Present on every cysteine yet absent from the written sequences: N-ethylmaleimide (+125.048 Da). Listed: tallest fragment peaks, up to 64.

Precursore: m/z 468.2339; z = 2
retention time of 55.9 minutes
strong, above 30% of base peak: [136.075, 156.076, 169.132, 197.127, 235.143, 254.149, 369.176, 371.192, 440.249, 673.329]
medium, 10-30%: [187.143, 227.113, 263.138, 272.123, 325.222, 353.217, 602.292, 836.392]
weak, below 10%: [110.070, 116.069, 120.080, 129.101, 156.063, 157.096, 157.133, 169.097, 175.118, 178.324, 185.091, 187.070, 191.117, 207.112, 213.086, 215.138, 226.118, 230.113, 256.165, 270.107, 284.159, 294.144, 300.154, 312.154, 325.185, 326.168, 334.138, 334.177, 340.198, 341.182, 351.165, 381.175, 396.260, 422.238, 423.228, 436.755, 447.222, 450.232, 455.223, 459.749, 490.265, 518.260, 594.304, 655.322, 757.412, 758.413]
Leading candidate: VYAFDLAH
Certainty: confident, 99%
Calculated monoisotopic mass: 934.4549 Da | Error: -1.7 ppm | Bonds covered: 7 of 7 | Observed mass: 934.453 Da | Peptide ends: one end was not made by the enzyme | Residues the ladder does not order: none
Fragment annotation: 235.143 = a2, 673.329 = y6, 136.075 = imm. Y, 156.076 = y1, 263.138 = b2, 836.392 = y7, 602.292 = y5, 227.113 = y2, 334.138 = internal AFD, 455.223 = y4, 110.070 = imm. H, 120.080 = imm. F, 340.198 = y3, 447.222 = internal AFDL, 334.177 = b3, 655.322 = y6-H2O, 300.154 = internal DLA

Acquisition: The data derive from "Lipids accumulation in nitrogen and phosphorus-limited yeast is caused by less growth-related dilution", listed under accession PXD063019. The study covers Yarrowia lipolytica and Rhodotorula toruloides. Conditions of this sample: strain: IFO0880; material: cells; method: label-free data-dependent acquisition, Orbitrap Fusion Lumos. Protein cleavage by trypsin. Frag. method: HCD.